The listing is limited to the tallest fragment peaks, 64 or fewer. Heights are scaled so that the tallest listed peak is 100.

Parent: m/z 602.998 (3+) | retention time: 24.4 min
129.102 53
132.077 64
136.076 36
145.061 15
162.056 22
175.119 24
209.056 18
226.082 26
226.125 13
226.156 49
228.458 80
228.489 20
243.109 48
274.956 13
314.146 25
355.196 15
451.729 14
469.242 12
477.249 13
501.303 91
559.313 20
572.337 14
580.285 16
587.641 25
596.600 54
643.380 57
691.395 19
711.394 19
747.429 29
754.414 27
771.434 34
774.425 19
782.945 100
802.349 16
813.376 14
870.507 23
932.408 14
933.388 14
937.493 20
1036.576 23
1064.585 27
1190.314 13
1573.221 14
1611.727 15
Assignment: NQAIRQPEVQAAPKEK
Estimated confidence: 0.99
Chemical formula: C77H131N25O25 | Calculated mass: 1805.9748 Da | Explained intensity: 52% | From protein: Coiled-coil domain-containing protein 137 (CCDC137, Q6PK04) | Location: 142-157 | Precursor neutral mass: 1805.972 Da
Labelled peaks: 129.102 -> y1-H2O; 226.082 -> b2-NH3; 226.156 -> int. PK; 243.109 -> b2; 314.146 -> b3; 355.196 -> int. PKE; 469.242 -> b8++; 501.303 -> y4; 572.337 -> y5; 643.380 -> y6; 711.394 -> b6; 747.429 -> y13++; 754.414 -> y7-NH3; 771.434 -> y7; 774.425 -> y14-NH3++; 782.945 -> y14++; 870.507 -> y8; 937.493 -> b8

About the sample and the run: The sample was obtained from Homo sapiens. Conditions of this sample: strain: HEK-293T; material: nuclear extract; extract: mNeonGreen-Trap immunoprecipitation. Proteolysis: trypsin. Precursors were fragmented using HCD; instrument: Orbitrap Exploris 480.